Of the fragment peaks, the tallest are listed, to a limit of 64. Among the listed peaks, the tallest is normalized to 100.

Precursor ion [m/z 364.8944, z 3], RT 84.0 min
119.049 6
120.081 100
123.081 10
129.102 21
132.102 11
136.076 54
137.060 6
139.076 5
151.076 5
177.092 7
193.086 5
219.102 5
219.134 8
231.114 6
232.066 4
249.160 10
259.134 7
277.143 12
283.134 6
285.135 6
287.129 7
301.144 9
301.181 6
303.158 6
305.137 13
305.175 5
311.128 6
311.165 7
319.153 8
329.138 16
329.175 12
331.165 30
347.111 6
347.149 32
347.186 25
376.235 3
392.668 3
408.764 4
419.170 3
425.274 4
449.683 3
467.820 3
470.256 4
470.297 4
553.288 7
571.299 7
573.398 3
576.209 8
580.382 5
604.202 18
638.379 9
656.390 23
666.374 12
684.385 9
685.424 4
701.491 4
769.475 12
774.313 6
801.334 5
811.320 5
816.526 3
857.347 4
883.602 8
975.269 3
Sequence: YLDKLKISL
Assignment confidence: 0.90
Mods: none
Elemental formula: C52H89N11O14
Calculated mass: 1091.6590 Da
Share of listed intensity explained: 14%
Backbone bonds with an ion: 5 of 8
Protein's organism: Homo sapiens
Peak assignments:
136.076: Imm-Y
132.102: y1
249.160: a2
219.134: y2
408.764: y7^2+
701.491: y6
573.398: y5
816.526: y7

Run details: Organism of origin: Homo sapiens. Enzyme field: none; sample not digested. Spectra were acquired on Orbitrap Ascend.